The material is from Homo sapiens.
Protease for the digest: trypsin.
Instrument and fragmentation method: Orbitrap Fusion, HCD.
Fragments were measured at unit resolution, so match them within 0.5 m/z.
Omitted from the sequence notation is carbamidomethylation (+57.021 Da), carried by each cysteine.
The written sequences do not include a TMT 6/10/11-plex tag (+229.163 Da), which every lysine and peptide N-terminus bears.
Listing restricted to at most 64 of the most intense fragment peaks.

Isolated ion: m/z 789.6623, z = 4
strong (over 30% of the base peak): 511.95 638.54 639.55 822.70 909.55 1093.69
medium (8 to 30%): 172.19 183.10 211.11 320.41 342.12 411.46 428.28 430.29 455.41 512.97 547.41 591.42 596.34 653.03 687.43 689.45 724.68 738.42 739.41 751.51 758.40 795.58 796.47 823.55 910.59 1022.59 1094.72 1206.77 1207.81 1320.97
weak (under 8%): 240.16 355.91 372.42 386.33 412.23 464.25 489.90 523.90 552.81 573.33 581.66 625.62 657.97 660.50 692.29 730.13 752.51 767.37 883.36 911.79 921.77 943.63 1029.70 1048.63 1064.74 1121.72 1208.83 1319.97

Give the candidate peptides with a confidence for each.
#1 MTEFGNLALIDQDAGQEDGVAIPLPGVR [99%]

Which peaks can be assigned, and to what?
[(428.28, "y4"), (455.41, "b6++"), (489.90, "y10++"), (511.95, "b7++"), (547.41, "y11++ or b8++"), (573.33, "b3-H2O"), (591.42, "b3"), (638.54, "y6"), (639.55, "y6 iso1"), (660.50, "b10++"), (738.42, "b4"), (751.51, "y7"), (795.58, "b5"), (796.47, "b5 iso1"), (822.70, "y8"), (823.55, "y8 iso1"), (909.55, "b6"), (910.59, "b6 iso1"), (921.77, "y9"), (1022.59, "b7"), (1093.69, "b8 or y11"), (1206.77, "b9"), (1207.81, "b9 iso1"), (1319.97, "b10")]

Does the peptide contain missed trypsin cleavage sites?
Missed sites: 0.

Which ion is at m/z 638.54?
The peak at m/z 638.54 is y6: the last 6 residues (PLPGVR), charge 1+.

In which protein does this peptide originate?
Periodic tryptophan protein 2 homolog (PWP2, Q15269), residues 663 to 690.

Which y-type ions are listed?
y4, y6, y7, y8, y9 and y10.